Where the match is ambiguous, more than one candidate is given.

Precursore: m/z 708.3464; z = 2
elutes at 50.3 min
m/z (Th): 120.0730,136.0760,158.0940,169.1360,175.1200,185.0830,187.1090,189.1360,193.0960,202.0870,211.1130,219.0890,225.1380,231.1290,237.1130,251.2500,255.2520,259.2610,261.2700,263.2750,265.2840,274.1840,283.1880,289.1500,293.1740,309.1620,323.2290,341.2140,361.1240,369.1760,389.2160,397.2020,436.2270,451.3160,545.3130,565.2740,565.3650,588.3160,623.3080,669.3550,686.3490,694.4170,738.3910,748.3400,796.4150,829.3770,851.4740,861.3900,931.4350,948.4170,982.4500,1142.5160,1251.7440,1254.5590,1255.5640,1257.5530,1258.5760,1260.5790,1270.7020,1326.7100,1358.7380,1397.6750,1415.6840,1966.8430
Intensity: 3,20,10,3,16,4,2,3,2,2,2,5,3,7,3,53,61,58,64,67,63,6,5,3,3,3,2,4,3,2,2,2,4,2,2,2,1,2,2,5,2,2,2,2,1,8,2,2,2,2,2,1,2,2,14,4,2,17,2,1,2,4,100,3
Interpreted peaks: y1 +R at 175.1200; y2 +V at 274.1840; y3 +D at 389.2160; y7 at 861.3900; y8 +S at 948.4170; b3 +[TMTpro]-YSN at 669.3550; b4 +C[Carbamidomethyl] at 829.3770; b7 +PTD at 1142.5160; y1-NH3 at 158.0940; imm. Y at 136.0760
Peptide call: [TMTpro]-YSNC[Carbamidomethyl]PTDVR [fairly confident, 90%]
Chemical formula: C53[13C]7H95N15[15N]2O20S | Calculated monoisotopic mass: 1414.6836 Da | Error: -3.7 ppm | Intensity explained: 11% | Precursor neutral mass: 1414.678 Da | Order not shown by the fragments: P5-T6

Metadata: The sample material stems from Cricetulus griseus. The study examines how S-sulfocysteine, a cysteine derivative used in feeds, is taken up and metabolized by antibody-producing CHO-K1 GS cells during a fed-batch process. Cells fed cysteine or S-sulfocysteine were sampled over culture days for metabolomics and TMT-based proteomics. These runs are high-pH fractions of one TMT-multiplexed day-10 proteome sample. Conditions of this sample: run type: fraction series; strain: CHO-K1 GS; material: cells; extract: tryptic peptides, high pH reversed-phase fraction; fraction: fraction 2. Protein cleavage by trypsin. Data were collected on timsTOF Pro.